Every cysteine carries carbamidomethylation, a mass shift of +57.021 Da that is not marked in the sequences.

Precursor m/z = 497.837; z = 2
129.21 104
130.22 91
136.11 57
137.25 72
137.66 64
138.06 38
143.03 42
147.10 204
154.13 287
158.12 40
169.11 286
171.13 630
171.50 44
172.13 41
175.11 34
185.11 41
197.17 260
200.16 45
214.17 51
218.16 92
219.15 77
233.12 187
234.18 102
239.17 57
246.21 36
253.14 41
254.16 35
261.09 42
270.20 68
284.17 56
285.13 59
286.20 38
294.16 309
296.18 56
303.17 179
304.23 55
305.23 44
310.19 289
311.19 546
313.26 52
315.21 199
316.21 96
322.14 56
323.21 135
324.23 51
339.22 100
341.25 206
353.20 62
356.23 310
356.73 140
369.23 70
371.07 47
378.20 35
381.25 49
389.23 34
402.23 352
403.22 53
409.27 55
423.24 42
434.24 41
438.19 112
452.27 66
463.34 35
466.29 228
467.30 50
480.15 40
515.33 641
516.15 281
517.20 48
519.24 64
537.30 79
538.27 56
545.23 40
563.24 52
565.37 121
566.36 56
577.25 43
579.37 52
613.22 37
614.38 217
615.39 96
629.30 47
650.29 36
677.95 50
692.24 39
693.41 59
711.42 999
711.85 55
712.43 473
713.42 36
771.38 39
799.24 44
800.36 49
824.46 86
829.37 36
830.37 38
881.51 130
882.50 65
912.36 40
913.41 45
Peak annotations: 147.10 y1 | 246.21 y2 | 303.17 y3 | 402.23 y4 | 515.33 y5 | 614.38 y6 | 711.42 y7 | 356.23 y7++ | 824.46 y8 | 881.51 y9 | 171.13 b2 | 284.17 b3 | 381.25 b4 | 285.13 y3-H2O | 353.20 a4 | 565.37 a6 | 403.22 y4 M+1 | 516.15 y5 M+1 | 615.39 y6 M+1 | 882.50 y9 M+1
Assignment: LGLPVIVGVK (99%)
Molecular formula: C48H87N11O11 | Theoretical neutral mass: 993.6587 Da | Matched intensity: 39% | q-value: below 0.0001 | Protein match: Pyruvate kinase (Tery_2926, Q110I2) | Location: 550-559 | Protein's organism: Trichodesmium erythraeum

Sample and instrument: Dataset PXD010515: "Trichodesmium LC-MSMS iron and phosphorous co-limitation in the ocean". The sample originates from Trichodesmium erythraeum IMS101. Sample details: strain: IMS101. Cleavage enzyme: trypsin. The peptides were measured on Orbitrap Fusion. The fragment scans are low resolution (about ±0.5 m/z).